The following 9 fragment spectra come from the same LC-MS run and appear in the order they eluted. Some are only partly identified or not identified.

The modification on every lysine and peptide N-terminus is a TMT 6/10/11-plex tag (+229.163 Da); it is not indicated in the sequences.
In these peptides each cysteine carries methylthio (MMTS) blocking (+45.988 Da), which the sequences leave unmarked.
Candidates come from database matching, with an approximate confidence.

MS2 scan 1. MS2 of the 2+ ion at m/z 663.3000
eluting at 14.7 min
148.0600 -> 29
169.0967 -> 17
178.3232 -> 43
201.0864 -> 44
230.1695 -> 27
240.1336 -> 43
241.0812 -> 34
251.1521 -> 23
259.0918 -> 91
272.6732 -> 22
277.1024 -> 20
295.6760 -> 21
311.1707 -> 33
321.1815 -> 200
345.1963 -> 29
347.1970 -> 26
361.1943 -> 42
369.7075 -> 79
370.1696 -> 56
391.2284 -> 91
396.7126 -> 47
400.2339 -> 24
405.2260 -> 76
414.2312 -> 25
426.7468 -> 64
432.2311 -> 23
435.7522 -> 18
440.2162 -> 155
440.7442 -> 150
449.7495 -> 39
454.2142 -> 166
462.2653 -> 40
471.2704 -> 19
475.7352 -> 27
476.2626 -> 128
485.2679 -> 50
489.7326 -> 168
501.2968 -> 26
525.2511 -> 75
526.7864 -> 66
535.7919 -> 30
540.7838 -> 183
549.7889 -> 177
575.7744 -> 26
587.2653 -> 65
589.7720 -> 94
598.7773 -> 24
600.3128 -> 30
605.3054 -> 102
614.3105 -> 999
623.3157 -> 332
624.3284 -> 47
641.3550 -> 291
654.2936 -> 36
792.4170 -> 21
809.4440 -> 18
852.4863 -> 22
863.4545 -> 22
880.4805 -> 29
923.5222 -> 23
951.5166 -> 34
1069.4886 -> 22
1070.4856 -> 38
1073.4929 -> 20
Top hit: DRAS[Phospho]PAAAEE - near certain, 99%
Measured neutral mass: 1324.585 Da; Residues the ladder does not order: A3-S4, P5-A6
Peak annotations: 148.0600 = y1, 169.0967 = internal-PA, 201.0864 = internal-AE, 230.1695 = intact tag, 240.1336 = internal-PAA, 259.0918 = y2-H2O, 277.1024 = y2, 311.1707 = internal-PAAA, 345.1963 = b1, 369.7075 = b5-H3PO4++, 405.2260 = b6-H3PO4++, 440.2162 = internal-PAAAE, 440.7442 = b7-H3PO4++, 454.2142 = b6++, 476.2626 = b8-H3PO4++, 489.7326 = b7++, 501.2968 = b2, 525.2511 = b8++, 540.7838 = b9-H3PO4++, 587.2653 = y6, 589.7720 = b9++, 614.3105 = p-H3PO4++, 641.3550 = b4-H3PO4, 654.2936 = p-H2O++, 809.4440 = b6-H3PO4, 880.4805 = b7-H3PO4, 951.5166 = b8-H3PO4

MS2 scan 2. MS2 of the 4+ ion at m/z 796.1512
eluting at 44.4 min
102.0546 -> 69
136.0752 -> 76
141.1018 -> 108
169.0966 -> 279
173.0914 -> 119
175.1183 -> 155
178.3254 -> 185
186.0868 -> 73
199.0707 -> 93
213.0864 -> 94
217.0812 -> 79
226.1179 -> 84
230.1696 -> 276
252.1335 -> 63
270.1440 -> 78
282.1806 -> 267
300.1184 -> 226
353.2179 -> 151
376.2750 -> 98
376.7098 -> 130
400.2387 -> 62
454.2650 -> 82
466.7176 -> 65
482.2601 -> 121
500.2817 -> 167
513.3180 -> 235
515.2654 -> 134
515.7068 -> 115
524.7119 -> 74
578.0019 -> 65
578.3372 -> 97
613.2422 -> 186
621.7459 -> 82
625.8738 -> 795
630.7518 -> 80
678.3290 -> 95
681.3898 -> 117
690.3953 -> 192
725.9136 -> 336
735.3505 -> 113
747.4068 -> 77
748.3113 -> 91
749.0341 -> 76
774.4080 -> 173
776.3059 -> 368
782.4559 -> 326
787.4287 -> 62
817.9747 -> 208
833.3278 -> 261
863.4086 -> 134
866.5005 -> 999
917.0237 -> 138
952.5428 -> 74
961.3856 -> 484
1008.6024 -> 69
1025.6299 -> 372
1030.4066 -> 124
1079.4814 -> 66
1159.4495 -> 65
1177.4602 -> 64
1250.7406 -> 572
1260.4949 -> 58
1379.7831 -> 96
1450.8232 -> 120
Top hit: T[Phospho]SDYGQSETATPALAQ[Deamidated]PQPAKPVER - very likely, 90%
Measured neutral mass: 3180.576 Da; Residues the ladder does not order: T1-D3, S7-E8, P17-Q18, P19-K21, P22-E24
Peak annotations: 102.0546 = imm E, 136.0752 = imm Y, 141.1018 = internal-PA-CO, 169.0966 = internal-PA, 173.0914 = internal-TA, 175.1183 = y1, 186.0868 = internal-GQ, 199.0707 = internal-SE-H2O, 217.0812 = internal-SE, 226.1179 = internal-PQ, 230.1696 = intact tag, 252.1335 = internal-ATP-H2O, 270.1440 = internal-ATP, 282.1806 = internal-PAL, 353.2179 = internal-PALA, 400.2387 = b2-H3PO4, 482.2601 = internal-PALAQ[Deamidated], 500.2817 = y4, 513.3180 = y7++, 515.2654 = b3-H3PO4, 578.0019 = y14+++, 578.3372 = y14+++ 13C, 613.2422 = b3, 625.8738 = y9++, 678.3290 = b4-H3PO4, 681.3898 = y10-H2O++, 690.3953 = y10++, 725.9136 = y11++, 735.3505 = b5-H3PO4, 748.3113 = a4, 776.3059 = b4, 782.4559 = y12++, 817.9747 = y13++, 833.3278 = b5, 863.4086 = b6-H3PO4, 866.5005 = y14++, 917.0237 = y15++, 952.5428 = y16++, 961.3856 = b6, 1008.6024 = y7-NH3, 1025.6299 = y7, 1030.4066 = b7-H2O, 1079.4814 = b8-H3PO4, 1159.4495 = b8-H2O, 1177.4602 = b8, 1250.7406 = y9, 1260.4949 = b9-H2O, 1379.7831 = y10, 1450.8232 = y11

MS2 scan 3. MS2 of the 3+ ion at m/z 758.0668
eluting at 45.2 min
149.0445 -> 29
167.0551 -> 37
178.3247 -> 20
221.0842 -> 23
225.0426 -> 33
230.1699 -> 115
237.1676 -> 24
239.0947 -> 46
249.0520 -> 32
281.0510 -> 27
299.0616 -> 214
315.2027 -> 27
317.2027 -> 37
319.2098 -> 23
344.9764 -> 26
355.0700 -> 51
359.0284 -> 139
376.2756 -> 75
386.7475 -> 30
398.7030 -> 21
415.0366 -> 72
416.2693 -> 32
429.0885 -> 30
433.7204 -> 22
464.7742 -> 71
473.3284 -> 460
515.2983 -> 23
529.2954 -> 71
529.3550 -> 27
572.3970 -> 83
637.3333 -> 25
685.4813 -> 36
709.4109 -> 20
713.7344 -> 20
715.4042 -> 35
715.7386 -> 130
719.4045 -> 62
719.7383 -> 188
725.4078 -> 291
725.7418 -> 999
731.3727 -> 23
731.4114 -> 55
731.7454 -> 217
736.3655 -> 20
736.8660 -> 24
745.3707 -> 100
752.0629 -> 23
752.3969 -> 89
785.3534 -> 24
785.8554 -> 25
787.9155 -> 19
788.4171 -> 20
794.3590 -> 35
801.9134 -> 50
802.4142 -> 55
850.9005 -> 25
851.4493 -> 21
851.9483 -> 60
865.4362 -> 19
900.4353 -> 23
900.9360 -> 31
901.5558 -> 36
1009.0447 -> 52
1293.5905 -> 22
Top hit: SVISRSS[Phospho]Q[Deamidated]SESEIVPK - very likely, 90%
Measured neutral mass: 2271.179 Da; Residues the ladder does not order: S4-R5, S6-E10, S11-E12
Peak annotations: 230.1699 = intact tag, 237.1676 = y2++, 317.2027 = b1, 376.2756 = y1, 386.7475 = b5++, 416.2693 = b2, 464.7742 = b7-H3PO4++, 473.3284 = y2, 529.2954 = b8-H3PO4++, 529.3550 = b3, 572.3970 = y3, 637.3333 = b10-H3PO4++, 685.4813 = y4, 725.4078 = p-H3PO4+++, 745.3707 = b12-H3PO4++, 752.0629 = p-H2O+++, 752.3969 = p-NH3+++, 785.3534 = b12-H2O++, 785.8554 = b12-H2O++ 13C, 794.3590 = b12++, 801.9134 = b13-H3PO4++, 802.4142 = b13-H3PO4++ 13C, 850.9005 = b13++, 851.4493 = b14-H3PO4++, 900.4353 = b14++, 900.9360 = b14++ 13C, 901.5558 = y6

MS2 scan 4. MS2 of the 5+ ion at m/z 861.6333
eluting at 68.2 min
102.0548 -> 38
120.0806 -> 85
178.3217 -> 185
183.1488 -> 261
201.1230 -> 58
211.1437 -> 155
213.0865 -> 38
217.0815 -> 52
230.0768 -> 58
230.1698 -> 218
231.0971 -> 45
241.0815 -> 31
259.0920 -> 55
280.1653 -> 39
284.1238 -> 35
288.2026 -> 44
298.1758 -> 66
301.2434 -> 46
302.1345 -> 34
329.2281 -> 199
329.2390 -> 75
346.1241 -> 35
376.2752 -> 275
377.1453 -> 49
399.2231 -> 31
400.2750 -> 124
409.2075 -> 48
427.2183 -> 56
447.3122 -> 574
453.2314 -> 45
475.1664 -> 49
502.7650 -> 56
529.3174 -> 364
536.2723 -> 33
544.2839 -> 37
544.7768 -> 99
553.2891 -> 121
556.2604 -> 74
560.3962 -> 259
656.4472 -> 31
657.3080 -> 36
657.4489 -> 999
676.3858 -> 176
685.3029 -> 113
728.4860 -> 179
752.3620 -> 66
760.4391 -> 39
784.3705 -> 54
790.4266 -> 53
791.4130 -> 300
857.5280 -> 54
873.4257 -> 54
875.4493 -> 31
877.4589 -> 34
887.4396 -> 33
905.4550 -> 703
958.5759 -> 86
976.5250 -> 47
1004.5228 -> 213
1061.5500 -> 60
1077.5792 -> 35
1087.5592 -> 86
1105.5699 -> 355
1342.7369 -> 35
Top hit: VAEFN[Deamidated]NVT[Phospho]PLSEEEVTSVKDM[Oxidation]SPSAETEAPLAK - toss-up, 45%; else VAEFNN[Deamidated]VT[Phospho]PLSEEEVTSVKDM[Oxidation]SPSAETEAPLAK - toss-up, 45%
Measured neutral mass: 4303.130 Da
Peak annotations, taking the likeliest candidate: 102.0548 = imm E, 120.0806 = imm F, 183.1488 = internal-PL-CO, 201.1230 = internal-LS, 211.1437 = internal-PL, 213.0865 = internal-ET-H2O, 217.0815 = internal-SE, 230.0768 = internal-N[Deamidated]N, 230.1698 = intact tag, 231.0971 = internal-ET, 241.0815 = internal-EE-H2O, 259.0920 = internal-EE, 280.1653 = internal-PLS-H2O, 284.1238 = internal-AET-H2O, 298.1758 = internal-PLS, 301.2434 = a1, 302.1345 = internal-AET, 329.2281 = y4++, 329.2390 = b1, 346.1241 = internal-SEE, 376.2752 = y1, 377.1453 = internal-FN[Deamidated]N, 400.2750 = b2, 427.2183 = internal-PLSE, 447.3122 = y2, 475.1664 = internal-SEEE, 529.3174 = b3, 556.2604 = internal-PLSEE, 560.3962 = y3, 657.4489 = y4, 676.3858 = b4, 685.3029 = internal-PLSEEE, 728.4860 = y5, 791.4130 = b5, 857.5280 = y6, 877.4589 = a6, 887.4396 = b6-H2O, 905.4550 = b6, 958.5759 = y7, 976.5250 = a7, 1004.5228 = b7, 1087.5592 = b8-H3PO4, 1342.7369 = y11

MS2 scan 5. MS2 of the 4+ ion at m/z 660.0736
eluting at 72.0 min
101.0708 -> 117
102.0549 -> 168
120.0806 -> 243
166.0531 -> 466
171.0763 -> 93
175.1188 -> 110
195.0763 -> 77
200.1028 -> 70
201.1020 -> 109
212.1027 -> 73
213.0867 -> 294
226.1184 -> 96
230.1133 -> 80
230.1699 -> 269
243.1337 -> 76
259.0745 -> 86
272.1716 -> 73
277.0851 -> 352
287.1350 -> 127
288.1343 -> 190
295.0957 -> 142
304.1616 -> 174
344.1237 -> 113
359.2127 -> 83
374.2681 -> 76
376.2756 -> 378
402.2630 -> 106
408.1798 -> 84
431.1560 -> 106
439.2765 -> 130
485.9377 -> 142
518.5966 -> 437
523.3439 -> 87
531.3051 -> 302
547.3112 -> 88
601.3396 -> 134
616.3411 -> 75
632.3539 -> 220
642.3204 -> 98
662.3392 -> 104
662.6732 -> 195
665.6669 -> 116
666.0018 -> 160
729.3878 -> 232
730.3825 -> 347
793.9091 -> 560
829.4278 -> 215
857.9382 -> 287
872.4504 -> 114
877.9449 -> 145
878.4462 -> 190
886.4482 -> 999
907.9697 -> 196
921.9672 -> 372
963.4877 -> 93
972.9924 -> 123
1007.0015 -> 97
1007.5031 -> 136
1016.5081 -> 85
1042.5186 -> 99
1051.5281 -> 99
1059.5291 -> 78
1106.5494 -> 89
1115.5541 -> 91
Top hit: ELEEISERLEEAGGATSAQIEM[Oxidation] - near certain, 99%
Measured neutral mass: 2636.265 Da; Residues the ladder does not order: L2-E3, I5-E10, T16-A18
Peak annotations: 101.0708 = imm Q, 102.0549 = imm E, 166.0531 = y1, 200.1028 = internal-AQ, 212.1027 = internal-GAT-H2O, 230.1133 = internal-GAT, 230.1699 = intact tag, 243.1337 = internal-LE, 277.0851 = y2-H2O, 287.1350 = internal-SAQ, 295.0957 = y2, 359.2127 = b1, 408.1798 = y3, 601.3396 = b3, 729.3878 = b10++, 730.3825 = b4, 793.9091 = b11++, 829.4278 = b12++, 857.9382 = b13++, 886.4482 = b14++, 921.9672 = b15++, 963.4877 = b16-H2O++, 1007.0015 = b17-H2O++, 1007.5031 = b17-NH3++, 1042.5186 = b18-H2O++, 1051.5281 = b18++, 1106.5494 = b19-H2O++, 1115.5541 = b19++

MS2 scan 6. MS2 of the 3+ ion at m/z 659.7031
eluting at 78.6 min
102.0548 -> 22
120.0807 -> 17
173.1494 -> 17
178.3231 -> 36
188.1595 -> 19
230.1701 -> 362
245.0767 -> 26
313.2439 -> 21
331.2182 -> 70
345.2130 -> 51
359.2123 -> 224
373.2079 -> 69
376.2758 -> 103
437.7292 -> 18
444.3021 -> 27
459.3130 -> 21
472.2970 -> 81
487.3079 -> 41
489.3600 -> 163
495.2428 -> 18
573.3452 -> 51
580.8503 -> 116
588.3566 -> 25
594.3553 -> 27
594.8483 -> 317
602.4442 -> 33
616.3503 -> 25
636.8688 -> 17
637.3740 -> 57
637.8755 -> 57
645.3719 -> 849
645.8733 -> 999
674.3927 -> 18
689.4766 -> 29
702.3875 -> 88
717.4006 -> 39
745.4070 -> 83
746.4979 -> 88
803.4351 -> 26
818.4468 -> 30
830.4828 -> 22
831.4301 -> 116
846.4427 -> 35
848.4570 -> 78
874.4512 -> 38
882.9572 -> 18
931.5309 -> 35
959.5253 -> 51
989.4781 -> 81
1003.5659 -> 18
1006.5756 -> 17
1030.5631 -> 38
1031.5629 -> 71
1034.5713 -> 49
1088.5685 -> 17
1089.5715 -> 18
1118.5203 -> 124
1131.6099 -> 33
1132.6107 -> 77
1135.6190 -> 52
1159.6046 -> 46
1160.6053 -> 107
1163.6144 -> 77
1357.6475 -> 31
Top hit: S[Dehydrated]GFIEEDELGSILK - likely, 75%; else SGFIE[Dehydrated]EDELGSILK - long shot, 10%
Measured neutral mass: 1976.087 Da
Peak annotations, taking the likeliest candidate: 102.0548 = imm E, 120.0807 = imm F, 230.1701 = intact tag, 376.2758 = y1, 489.3600 = y2, 602.4442 = y3, 689.4766 = y4, 745.4070 = b5, 746.4979 = y5, 874.4512 = b6, 989.4781 = b7, 1118.5203 = b8, 1357.6475 = b11-H2O

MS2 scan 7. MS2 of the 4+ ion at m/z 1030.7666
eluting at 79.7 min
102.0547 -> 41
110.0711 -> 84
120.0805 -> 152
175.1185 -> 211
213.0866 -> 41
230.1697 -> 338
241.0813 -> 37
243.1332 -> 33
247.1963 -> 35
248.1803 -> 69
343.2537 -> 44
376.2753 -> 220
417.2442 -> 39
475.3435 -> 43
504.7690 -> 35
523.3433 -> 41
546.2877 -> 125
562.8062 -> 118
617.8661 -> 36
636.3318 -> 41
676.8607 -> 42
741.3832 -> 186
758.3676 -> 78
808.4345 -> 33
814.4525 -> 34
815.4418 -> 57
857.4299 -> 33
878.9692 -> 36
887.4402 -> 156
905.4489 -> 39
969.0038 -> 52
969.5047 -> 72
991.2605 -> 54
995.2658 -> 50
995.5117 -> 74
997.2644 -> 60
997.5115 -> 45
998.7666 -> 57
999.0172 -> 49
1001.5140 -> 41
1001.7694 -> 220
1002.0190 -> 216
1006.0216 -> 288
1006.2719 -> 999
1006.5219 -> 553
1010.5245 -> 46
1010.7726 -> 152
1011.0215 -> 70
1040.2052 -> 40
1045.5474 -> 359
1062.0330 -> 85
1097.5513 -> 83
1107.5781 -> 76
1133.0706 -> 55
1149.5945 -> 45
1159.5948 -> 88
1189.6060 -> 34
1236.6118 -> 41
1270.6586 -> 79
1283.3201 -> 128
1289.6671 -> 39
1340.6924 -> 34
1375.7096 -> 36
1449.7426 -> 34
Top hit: RTS[Phospho]SEDLRDATSLLAAGEGGLLDEVEPLRPDELER selected as M+1 - long shot, 25%; else RTSS[Phospho]EDLRDATSLLAAGEGGLLDEVEPLRPDELER selected as M+1 - long shot, 25%; else RT[Phospho]SSEDLRDATSLLAAGEGGLLDEVEPLRPDELER selected as M+1 - long shot, 15%; else RTSSEDLRDATS[Phospho]LLAAGEGGLLDEVEPLRPDELER selected as M+1 - long shot, 10%
Measured neutral mass: 4119.037 Da (M+1 peak)
Peak annotations, taking the likeliest candidate: 102.0547 = imm E, 175.1185 = y1, 230.1697 = intact tag, 417.2442 = y3, 546.2877 = y4, 562.8062 = y9++, 636.3318 = b9-H3PO4++, 676.8607 = y11++, 741.3832 = y12++, 758.3676 = y6, 878.9692 = b14-H3PO4++, 887.4402 = b6-H3PO4, 969.0038 = y17++, 969.5047 = y17++ 13C, 1006.0216 = p-H3PO4++++, 1006.2719 = p-H3PO4++++ 13C, 1006.5219 = p-H3PO4++++ 13C2, 1010.5245 = y8-NH3, 1045.5474 = y29+++, 1062.0330 = y19++, 1097.5513 = y20++, 1107.5781 = y9-NH3, 1133.0706 = y21++, 1189.6060 = y22++, 1270.6586 = b23-H3PO4++, 1289.6671 = y24++, 1375.7096 = y26++

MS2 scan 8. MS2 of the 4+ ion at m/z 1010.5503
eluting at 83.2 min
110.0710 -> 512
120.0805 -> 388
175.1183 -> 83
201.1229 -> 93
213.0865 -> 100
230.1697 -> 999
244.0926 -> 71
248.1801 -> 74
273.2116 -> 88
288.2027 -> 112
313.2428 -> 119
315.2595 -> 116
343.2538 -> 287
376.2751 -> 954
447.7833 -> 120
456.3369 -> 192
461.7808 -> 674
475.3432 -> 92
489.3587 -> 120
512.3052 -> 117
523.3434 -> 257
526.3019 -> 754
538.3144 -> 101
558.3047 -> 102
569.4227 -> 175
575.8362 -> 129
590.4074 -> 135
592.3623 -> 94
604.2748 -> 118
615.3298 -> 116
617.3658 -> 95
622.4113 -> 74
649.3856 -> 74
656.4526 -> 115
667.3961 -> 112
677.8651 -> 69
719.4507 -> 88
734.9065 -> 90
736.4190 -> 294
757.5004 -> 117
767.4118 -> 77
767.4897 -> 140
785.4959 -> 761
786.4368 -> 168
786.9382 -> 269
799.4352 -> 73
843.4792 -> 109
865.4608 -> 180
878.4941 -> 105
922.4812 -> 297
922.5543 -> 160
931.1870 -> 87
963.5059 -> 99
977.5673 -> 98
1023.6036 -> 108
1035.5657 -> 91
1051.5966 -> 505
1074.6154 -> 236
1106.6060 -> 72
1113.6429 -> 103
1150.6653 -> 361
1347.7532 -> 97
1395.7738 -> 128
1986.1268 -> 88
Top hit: LILSEHEVPPFFDLKPVSVDLALGES[Phospho]GSFK selected as M+1 - toss-up, 55%; else LILSEHEVPPFFDLKPVSVDLALGESGS[Phospho]FK selected as M+1 - toss-up, 45%
Measured neutral mass: 4038.172 Da (M+1 peak)
Peak annotations, taking the likeliest candidate: 110.0710 = imm H, 120.0805 = imm F, 201.1229 = internal-LS, 230.1697 = intact tag, 315.2595 = a1, 343.2538 = b1, 376.2751 = y1, 456.3369 = b2, 461.7808 = b6++, 523.3434 = y2, 526.3019 = b7++, 569.4227 = b3, 575.8362 = b8++, 592.3623 = y3-H2O, 604.2748 = internal-PPFFD, 649.3856 = y4-H2O, 656.4526 = b4, 667.3961 = y4, 736.4190 = y5-H3PO4, 757.5004 = a5, 767.4897 = b5-H2O, 785.4959 = b5, 865.4608 = y6-H3PO4, 922.4812 = y7-H3PO4, 922.5543 = b6, 963.5059 = y22+++, 977.5673 = internal-PFFDLK, 1023.6036 = a7, 1035.5657 = y8-H3PO4, 1051.5966 = b7, 1106.6060 = y9-H3PO4, 1150.6653 = b8, 1395.7738 = y22-H3PO4++

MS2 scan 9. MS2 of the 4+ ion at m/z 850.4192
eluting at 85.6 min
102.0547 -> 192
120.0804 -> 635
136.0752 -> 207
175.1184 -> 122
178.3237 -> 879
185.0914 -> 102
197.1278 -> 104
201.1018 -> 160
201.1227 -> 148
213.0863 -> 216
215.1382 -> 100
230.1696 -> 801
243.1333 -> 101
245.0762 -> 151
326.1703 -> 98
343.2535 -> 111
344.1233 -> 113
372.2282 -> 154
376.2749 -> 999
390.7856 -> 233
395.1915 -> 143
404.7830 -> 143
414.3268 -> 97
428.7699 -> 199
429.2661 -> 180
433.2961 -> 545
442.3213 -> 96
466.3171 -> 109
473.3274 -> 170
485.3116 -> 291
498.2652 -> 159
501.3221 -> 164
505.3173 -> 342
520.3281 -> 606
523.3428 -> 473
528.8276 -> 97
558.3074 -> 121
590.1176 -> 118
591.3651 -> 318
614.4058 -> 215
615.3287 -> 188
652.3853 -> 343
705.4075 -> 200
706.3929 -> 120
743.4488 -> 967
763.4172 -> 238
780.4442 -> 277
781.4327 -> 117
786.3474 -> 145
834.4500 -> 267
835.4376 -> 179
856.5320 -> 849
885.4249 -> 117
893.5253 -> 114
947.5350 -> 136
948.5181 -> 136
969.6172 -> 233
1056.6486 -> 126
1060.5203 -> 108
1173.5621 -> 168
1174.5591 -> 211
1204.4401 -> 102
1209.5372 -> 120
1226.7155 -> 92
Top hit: SAILEILSSTVEDSGQYN[Deamidated]CYIENASGK selected as M+2 - toss-up, 45%; else SAILEILSSTVEDSGQYNCYIEN[Deamidated]ASGK selected as M+2 - long shot, 20%; else SAILEILSSTVEDSGQYNCYIENASGK selected as M+3 - long shot, 15%; else SAILEILSSTVEDSGQ[Deamidated]YNCYIENASGK selected as M+2 - long shot, 10%
Measured neutral mass: 3397.648 Da (M+2 peak)
Peak annotations, taking the likeliest candidate: 102.0547 = imm E, 136.0752 = imm Y, 230.1696 = intact tag, 376.2749 = y1, 433.2961 = y2, 473.3274 = a3, 501.3221 = b3, 520.3281 = y3, 591.3651 = y4, 614.4058 = b4, 705.4075 = y5, 743.4488 = b5, 834.4500 = y6, 856.5320 = b6, 947.5350 = y7, 969.6172 = b7, 1056.6486 = b8, 1226.7155 = b10-H2O

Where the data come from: Source organism: Mus musculus. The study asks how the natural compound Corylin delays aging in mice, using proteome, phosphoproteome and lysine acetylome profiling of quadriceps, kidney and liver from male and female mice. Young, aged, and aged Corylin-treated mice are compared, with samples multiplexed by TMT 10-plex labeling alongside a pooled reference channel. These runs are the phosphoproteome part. Conditions of this sample: strain: C57BL/6J; material: quadriceps muscle; extract: TiO2 phosphopeptide enrichment (acetyl-lysine flow-through); sex: female; mixed groups: young, aged, aged + Corylin, pooled reference. Protease: trypsin. Measurements were performed with Orbitrap Fusion Lumos as the instrument.